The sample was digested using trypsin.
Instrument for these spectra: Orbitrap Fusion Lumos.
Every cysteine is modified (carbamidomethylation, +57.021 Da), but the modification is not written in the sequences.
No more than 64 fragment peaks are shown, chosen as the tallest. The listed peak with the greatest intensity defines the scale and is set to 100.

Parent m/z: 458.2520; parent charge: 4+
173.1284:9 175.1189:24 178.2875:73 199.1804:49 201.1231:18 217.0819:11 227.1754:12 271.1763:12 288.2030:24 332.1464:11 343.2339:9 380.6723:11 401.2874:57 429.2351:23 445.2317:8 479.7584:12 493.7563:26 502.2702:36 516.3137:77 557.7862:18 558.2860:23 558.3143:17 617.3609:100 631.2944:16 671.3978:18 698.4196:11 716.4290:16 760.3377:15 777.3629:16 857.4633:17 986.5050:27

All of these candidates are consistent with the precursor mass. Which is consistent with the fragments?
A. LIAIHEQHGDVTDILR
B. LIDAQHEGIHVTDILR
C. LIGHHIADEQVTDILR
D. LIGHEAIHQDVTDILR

Selected: C, LIGHHIADEQVTDILR. Tally of matched b and y ions: 8 for A, 8 for B, 14 for C and 8 for D.

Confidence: 0.99
Assignments: 173.1284 internal VT-28, 175.1189 y1, 199.1804 a2, 201.1231 internal VT, 217.0819 internal TD, 227.1754 b2, 271.1763 y2-17, 288.2030 y2, 332.1464 internal GHH, 401.2874 y3, 429.2351 b8^2+, 445.2317 internal IGHH, 493.7563 b9^2+, 516.3137 y4, 557.7862 b10^2+, 558.2860 b10^2+ 13C, 558.3143 b5, 617.3609 y5, 671.3978 b6, 698.4196 y6-18, 716.4290 y6, 857.4633 b8, 986.5050 b9